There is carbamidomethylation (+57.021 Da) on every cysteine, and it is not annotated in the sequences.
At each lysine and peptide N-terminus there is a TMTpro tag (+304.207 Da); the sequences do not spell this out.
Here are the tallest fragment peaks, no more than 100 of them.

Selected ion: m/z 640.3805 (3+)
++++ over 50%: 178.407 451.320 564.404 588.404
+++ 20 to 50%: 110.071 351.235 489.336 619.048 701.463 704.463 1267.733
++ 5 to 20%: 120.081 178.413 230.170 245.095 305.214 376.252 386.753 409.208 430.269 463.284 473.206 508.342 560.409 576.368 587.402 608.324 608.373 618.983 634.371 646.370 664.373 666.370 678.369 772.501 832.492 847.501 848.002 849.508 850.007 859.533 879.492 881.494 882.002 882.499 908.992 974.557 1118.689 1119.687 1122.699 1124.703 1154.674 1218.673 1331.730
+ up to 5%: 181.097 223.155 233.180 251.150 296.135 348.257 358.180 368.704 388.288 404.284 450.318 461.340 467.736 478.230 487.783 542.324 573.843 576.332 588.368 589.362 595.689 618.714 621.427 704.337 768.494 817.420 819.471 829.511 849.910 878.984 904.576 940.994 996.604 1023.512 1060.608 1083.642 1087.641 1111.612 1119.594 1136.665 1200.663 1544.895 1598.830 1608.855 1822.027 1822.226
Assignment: ALVPM(ox)LDSAHIK (confidence 99%)
Formula: C74[13C]14H149N17[15N]4O23S
Precursor mass error: -0.5 ppm
Share of listed intensity explained: 59%
Bond coverage: 10 of 11
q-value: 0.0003
From protein: Dynactin subunit 3 (DCTN3, O75935)
Location: 106-117
Organism: Homo sapiens
Measured neutral mass: 1918.120 Da
Cleavage: one end was not made by the enzyme
Residues the ladder does not order: P4-M5
Marked peaks: 110.071 imm H, 223.155 internal HI-CO, 245.095 internal PM(ox), 251.150 internal HI, 296.135 internal SAH, 305.214 tag ion, 348.257 a1, 351.235 y3^2, 358.180 internal PM(ox)L, 376.252 b1, 386.753 y4^2, 430.269 y5^2, 451.320 y1, 461.340 a2, 473.206 internal PM(ox)LD, 487.783 y6^2, 489.336 b2, 560.409 a3, 564.404 y2, 588.404 b3, 619.048 precursor-CH4SO^3, 634.371 y9-CH4SO^2, 666.370 y9^2, 678.369 b10^2, 701.463 y3, 768.494 b5-CH4SO, 772.501 y4, 832.492 b5, 859.533 y5, 974.557 y6, 996.604 b7-CH4SO, 1060.608 b7, 1083.642 b8-CH4SO, 1087.641 y7, 1154.674 b9-CH4SO, 1200.663 b9-H2O, 1218.673 b9, 1267.733 y9-CH4SO, 1331.730 y9

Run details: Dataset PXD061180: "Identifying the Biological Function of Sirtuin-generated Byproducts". The sample material stems from Homo sapiens. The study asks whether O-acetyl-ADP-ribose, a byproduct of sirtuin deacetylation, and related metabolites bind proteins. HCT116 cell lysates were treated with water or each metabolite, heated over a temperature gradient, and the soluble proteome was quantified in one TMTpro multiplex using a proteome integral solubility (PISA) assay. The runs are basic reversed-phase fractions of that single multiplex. Sample conditions: strain: HCT116; material: cell lysate; extract: soluble fraction after 48-58 °C heat gradient; multiplexed treatments: water control, O-acetyl-ADP-ribose, ADP-ribose, nicotinamide, NAD, AMP (1 mM each). The protein sample was treated with trypsin for digestion. Fragmentation was carried out by HCD, with Orbitrap Fusion Lumos as the instrument.